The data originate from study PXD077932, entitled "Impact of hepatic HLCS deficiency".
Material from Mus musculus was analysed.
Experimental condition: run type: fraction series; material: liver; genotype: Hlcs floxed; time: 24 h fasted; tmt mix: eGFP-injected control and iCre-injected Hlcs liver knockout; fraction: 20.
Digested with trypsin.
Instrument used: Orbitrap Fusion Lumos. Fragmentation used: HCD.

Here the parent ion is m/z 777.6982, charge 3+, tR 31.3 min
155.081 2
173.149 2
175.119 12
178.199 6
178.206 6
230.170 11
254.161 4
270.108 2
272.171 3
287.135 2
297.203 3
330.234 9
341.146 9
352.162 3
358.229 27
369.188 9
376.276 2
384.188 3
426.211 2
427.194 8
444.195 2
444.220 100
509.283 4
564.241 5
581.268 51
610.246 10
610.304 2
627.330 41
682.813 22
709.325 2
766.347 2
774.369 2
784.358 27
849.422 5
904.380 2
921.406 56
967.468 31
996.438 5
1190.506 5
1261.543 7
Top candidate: (tmt)-QPGDPGADPRDPDPGADPGDR (90%)
Modifications: a TMT 6/10/11-plex tag on the N-terminus
Calculated monoisotopic mass: 2330.0726 Da
Intensity explained: 75%
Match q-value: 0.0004
Precursor neutral mass: 2330.073 Da
Order taken from the database: P2-D4, P5-D8, P9-D11, P12-D13, P14-D17, P18-D20
Fragment matches:
175.119 y1
444.220 y4
784.358 y8
996.438 y10
682.813 y13²⁺
358.229 b1
627.330 b4
967.468 b8
774.369 b13²⁺
426.211 y4-H2O
427.194 y4-NH3
766.347 y8-H2O
610.304 b4-NH3
330.234 a1
155.081 int PG
254.161 int PR
270.108 int PGD
341.146 int DPGA
369.188 int DPR
581.268 int PRDPD
230.170 whole tag